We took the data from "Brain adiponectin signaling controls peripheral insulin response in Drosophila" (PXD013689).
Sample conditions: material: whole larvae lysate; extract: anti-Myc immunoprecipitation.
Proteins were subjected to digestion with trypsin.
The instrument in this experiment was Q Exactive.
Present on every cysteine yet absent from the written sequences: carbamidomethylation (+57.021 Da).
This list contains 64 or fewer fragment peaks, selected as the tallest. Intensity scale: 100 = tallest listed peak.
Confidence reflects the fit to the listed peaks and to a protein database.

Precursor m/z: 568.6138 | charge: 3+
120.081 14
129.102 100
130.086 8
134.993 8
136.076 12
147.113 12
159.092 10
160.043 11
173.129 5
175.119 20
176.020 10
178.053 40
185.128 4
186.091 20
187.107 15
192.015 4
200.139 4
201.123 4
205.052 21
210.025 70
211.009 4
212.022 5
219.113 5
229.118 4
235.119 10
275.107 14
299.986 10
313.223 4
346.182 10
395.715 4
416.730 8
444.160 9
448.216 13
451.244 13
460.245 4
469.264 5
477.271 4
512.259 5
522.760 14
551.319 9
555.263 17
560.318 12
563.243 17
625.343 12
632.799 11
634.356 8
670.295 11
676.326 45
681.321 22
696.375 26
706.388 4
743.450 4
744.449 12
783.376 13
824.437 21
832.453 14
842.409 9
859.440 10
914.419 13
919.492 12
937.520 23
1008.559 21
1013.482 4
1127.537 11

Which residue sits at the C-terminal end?
Residue: arginine (R).

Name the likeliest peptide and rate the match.
1. DVKPHNVMIDHENR (99%)

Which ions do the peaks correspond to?
m/z 681.321: y11^2
m/z 175.119: y1
m/z 555.263: y4
m/z 187.107: a2
m/z 783.376: y6
m/z 914.419: y7
m/z 670.295: y5
m/z 632.799: y10^2
m/z 1127.537: y9
m/z 346.182: b6^2
m/z 1013.482: y8
m/z 395.715: b7^2
Probably co-isolated: KALQALEHAR [z=2] - b2 200.139, b3 313.223, y4 512.259, y5 625.343, y7 824.437, y8 937.520, y9 1008.559